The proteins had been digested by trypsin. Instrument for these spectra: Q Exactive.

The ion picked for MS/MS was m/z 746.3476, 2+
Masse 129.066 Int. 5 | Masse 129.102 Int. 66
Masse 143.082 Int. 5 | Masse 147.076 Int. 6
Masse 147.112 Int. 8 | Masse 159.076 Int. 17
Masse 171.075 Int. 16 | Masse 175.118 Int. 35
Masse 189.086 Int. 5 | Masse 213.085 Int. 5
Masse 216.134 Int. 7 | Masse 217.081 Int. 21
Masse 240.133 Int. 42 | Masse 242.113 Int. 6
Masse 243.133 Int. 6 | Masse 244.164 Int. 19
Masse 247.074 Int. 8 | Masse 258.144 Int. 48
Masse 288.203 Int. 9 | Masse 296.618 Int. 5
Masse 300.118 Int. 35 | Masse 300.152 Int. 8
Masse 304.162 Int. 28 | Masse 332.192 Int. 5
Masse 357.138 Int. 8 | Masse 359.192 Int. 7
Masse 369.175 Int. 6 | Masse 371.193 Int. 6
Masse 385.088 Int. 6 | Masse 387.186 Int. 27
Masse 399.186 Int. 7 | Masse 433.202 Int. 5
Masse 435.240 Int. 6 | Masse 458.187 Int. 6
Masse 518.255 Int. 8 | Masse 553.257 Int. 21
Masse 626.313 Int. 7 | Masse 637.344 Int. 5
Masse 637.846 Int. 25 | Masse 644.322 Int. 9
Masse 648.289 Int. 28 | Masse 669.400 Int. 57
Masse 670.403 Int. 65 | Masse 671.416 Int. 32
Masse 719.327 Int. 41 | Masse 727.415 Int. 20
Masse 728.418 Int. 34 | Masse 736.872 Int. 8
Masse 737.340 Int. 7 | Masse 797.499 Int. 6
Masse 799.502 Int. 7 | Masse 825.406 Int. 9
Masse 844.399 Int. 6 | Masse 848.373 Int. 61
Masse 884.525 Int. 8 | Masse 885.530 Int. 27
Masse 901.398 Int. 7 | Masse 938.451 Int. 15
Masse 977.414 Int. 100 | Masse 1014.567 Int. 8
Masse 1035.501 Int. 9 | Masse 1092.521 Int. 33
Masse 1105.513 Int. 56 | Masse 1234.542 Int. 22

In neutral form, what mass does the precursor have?
Multiplying (m/z − 1.00728) by 2 gives a neutral mass of 1490.681 Da.

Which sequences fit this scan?
  SGLEKEEASQEER | confident

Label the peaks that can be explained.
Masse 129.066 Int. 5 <?> | Masse 129.102 Int. 66 <?>
Masse 143.082 Int. 5 <?> | Masse 147.076 Int. 6 <?>
Masse 147.112 Int. 8 <?> | Masse 159.076 Int. 17 <int. AS>
Masse 171.075 Int. 16 <?> | Masse 175.118 Int. 35 <y1>
Masse 189.086 Int. 5 <?> | Masse 213.085 Int. 5 <?>
Masse 216.134 Int. 7 <?> | Masse 217.081 Int. 21 <?>
Masse 240.133 Int. 42 <b3-H2O> | Masse 242.113 Int. 6 <?>
Masse 243.133 Int. 6 <int. LE> | Masse 244.164 Int. 19 <?>
Masse 247.074 Int. 8 <?> | Masse 258.144 Int. 48 <b3>
Masse 288.203 Int. 9 <?> | Masse 296.618 Int. 5 <?>
Masse 300.118 Int. 35 <?> | Masse 300.152 Int. 8 <int. GLE>
Masse 304.162 Int. 28 <y2> | Masse 332.192 Int. 5 <?>
Masse 357.138 Int. 8 <?> | Masse 359.192 Int. 7 <a4>
Masse 369.175 Int. 6 <b4-H2O> | Masse 371.193 Int. 6 <?>
Masse 385.088 Int. 6 <?> | Masse 387.186 Int. 27 <b4>
Masse 399.186 Int. 7 <?> | Masse 433.202 Int. 5 <y3>
Masse 435.240 Int. 6 <?> | Masse 458.187 Int. 6 <?>
Masse 518.255 Int. 8 <?> | Masse 553.257 Int. 21 <y9²⁺>
Masse 626.313 Int. 7 <b6-H2O> | Masse 637.344 Int. 5 <?>
Masse 637.846 Int. 25 <?> | Masse 644.322 Int. 9 <b6>
Masse 648.289 Int. 28 <y5> | Masse 669.400 Int. 57 <?>
Masse 670.403 Int. 65 <?> | Masse 671.416 Int. 32 <?>
Masse 719.327 Int. 41 <y6> | Masse 727.415 Int. 20 <?>
Masse 728.418 Int. 34 <?> | Masse 736.872 Int. 8 <?>
Masse 737.340 Int. 7 <precursor-H2O²⁺> | Masse 797.499 Int. 6 <?>
Masse 799.502 Int. 7 <?> | Masse 825.406 Int. 9 <?>
Masse 844.399 Int. 6 <b8> | Masse 848.373 Int. 61 <y7>
Masse 884.525 Int. 8 <?> | Masse 885.530 Int. 27 <?>
Masse 901.398 Int. 7 <?> | Masse 938.451 Int. 15 <?>
Masse 977.414 Int. 100 <y8> | Masse 1014.567 Int. 8 <?>
Masse 1035.501 Int. 9 <?> | Masse 1092.521 Int. 33 <?>
Masse 1105.513 Int. 56 <y9> | Masse 1234.542 Int. 22 <y10>

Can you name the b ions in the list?
b3, b4, b6 and b8.